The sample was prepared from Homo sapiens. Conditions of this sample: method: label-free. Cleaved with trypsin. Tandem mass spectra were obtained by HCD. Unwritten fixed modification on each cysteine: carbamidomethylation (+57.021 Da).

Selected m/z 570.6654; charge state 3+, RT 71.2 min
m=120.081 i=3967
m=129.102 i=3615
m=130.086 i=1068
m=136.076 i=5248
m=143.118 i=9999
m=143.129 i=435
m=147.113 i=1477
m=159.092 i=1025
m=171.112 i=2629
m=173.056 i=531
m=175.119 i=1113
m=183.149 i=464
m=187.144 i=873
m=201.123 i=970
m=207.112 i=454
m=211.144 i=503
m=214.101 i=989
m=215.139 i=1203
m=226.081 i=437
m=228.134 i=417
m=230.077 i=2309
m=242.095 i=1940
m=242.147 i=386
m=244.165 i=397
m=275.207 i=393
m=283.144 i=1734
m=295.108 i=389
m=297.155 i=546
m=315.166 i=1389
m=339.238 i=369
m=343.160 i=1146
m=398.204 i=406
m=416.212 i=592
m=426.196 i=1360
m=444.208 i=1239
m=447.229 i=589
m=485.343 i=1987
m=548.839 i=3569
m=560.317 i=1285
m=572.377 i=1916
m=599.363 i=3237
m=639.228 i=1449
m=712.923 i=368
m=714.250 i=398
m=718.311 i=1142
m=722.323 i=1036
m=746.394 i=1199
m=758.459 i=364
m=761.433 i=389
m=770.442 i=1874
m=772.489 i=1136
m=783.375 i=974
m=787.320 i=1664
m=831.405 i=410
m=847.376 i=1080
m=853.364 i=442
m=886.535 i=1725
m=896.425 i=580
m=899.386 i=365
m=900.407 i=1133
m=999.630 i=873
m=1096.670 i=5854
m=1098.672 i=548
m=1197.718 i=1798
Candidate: GLN[Deamidated]GGITPLNSISPLKK
How sure: near certain
Not ruled out: -
Mods: deamidation on N3; Elemental formula: C76H132N20O24; Calculated monoisotopic mass: 1708.9723 Da; Precursor mass error: +1.2 ppm; Matched intensity: 58%; Bond coverage: 11 of 16
Ion assignments: [(129.102, "y1-H2O"), (130.086, "y1-NH3"), (143.118, "a2"), (147.113, "y1"), (171.112, "b2"), (173.056, "internal-N[Deamidated]G"), (183.149, "internal-PL-CO"), (187.144, "internal-IT-CO"), (201.123, "internal-SI"), (211.144, "internal-PL"), (215.139, "internal-IT"), (228.134, "internal-LN"), (230.077, "internal-N[Deamidated]GG"), (275.207, "y2"), (315.166, "a4"), (339.238, "internal-PLK"), (343.160, "b4"), (485.343, "y4"), (548.839, "y10++"), (572.377, "y5"), (599.363, "y11++"), (712.923, "y14++"), (761.433, "y15-H2O++"), (770.442, "y15++"), (772.489, "y7"), (886.535, "y8"), (1096.670, "y10"), (1197.718, "y11")]